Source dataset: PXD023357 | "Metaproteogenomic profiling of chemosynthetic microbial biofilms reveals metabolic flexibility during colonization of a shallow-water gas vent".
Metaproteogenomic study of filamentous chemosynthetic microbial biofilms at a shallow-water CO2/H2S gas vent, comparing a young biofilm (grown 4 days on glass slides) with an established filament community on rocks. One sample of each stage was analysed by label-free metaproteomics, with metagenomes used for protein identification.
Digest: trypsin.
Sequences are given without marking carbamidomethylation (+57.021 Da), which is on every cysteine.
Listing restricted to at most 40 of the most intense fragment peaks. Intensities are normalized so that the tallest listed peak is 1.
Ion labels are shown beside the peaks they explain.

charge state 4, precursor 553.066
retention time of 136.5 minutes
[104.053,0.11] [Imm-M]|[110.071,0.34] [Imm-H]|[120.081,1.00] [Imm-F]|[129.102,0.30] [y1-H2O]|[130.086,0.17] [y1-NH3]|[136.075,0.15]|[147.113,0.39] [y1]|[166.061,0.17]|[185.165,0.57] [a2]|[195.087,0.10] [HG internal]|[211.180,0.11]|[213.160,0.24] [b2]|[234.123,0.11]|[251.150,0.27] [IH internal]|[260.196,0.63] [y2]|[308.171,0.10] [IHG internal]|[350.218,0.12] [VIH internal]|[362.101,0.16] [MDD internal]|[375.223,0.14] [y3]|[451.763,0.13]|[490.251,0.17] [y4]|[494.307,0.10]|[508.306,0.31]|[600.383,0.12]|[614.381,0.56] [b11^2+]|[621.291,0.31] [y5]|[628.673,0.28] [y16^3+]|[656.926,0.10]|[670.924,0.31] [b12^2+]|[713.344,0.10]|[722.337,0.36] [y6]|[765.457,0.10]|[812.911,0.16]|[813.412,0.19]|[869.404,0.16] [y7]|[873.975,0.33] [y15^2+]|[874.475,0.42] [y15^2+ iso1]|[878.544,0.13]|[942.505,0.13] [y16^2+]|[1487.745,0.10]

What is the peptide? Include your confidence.
LVIHGLVERPLIFTMDDLK 99%

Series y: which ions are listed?
y1, y2, y3, y4, y5, y6, y7, y15 and y16.

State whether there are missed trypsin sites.
No site was missed.